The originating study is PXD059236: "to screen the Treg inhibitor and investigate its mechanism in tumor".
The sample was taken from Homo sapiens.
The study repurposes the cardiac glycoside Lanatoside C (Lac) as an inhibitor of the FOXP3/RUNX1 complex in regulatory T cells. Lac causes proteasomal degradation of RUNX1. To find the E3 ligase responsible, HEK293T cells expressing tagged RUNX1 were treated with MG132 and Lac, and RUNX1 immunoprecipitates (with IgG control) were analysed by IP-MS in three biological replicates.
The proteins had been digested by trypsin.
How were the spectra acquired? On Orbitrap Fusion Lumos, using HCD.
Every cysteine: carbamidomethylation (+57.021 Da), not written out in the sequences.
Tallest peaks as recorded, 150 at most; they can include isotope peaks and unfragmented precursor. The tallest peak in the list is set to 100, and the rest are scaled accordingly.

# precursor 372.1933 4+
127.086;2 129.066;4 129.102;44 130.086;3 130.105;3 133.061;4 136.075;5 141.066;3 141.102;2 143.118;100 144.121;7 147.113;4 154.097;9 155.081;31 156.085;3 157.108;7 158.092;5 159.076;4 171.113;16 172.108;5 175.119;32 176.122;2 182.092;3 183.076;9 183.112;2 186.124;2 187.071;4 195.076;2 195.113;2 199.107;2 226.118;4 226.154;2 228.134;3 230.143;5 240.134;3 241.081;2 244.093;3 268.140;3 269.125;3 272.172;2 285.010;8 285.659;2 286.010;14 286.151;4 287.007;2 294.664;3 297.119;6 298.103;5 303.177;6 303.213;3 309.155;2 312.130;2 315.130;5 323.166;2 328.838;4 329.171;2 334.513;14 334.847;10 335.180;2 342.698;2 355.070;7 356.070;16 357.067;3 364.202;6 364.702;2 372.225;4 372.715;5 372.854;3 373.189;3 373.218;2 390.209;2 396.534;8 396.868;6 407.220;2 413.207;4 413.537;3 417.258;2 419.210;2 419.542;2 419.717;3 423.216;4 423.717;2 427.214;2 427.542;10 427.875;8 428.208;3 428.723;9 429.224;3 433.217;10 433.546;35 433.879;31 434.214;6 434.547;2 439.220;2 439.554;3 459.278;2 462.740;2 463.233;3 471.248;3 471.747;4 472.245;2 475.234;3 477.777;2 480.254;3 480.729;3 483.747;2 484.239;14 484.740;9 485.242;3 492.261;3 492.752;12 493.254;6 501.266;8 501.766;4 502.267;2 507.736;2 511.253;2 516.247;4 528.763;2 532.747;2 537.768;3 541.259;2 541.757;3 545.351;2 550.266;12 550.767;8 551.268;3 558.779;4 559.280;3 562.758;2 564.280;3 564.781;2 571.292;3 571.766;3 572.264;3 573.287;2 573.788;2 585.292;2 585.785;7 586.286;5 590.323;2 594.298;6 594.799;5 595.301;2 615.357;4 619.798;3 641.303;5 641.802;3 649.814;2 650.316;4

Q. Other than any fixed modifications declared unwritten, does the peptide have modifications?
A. No.

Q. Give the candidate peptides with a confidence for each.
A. AVQADQERERQR (confident)

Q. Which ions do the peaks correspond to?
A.
ion	m/z
a2	143.12
a2 13C	144.12
y1-H2O	157.11
y1-NH3	158.09
int AD-CO	159.08
b2	171.11
y1	175.12
y1 13C	176.12
int AD	187.07
int VQ	228.13
y3^2+	230.14
int DQ	244.09
y4-H2O^2+	285.66
y2-NH3	286.15
y4^2+	294.66
y2	303.18
int QAD	315.13
y7^3+	334.51
y7^3+ 13C	334.85
y7^3+ 13C2	335.18
y5-NH3^2+	364.20
y5-NH3^2+ 13C	364.70
y9^3+	396.53
y9^3+ 13C	396.87
y6-NH3^2+	428.72
y6-NH3^2+ 13C	429.22
y10^3+	439.22
y10^3+ 13C	439.55
y3	459.28
y7-H2O^2+	492.26
y7-NH3^2+	492.75
y7-NH3^2+ 13C	493.25
y7^2+	501.27
y7^2+ 13C	501.77
y7^2+ 13C2	502.27
y8-NH3^2+	550.27
y8-NH3^2+ 13C	550.77
y8-NH3^2+ 13C2	551.27
y8^2+	558.78
y8^2+ 13C	559.28
y4-NH3	571.29
y9-H2O^2+	585.29
y9-NH3^2+	585.79
y9-NH3^2+ 13C	586.29
y9^2+	594.30
y9^2+ 13C	594.80
y9^2+ 13C2	595.30
y10-NH3^2+	649.81
y10-NH3^2+ 13C	650.32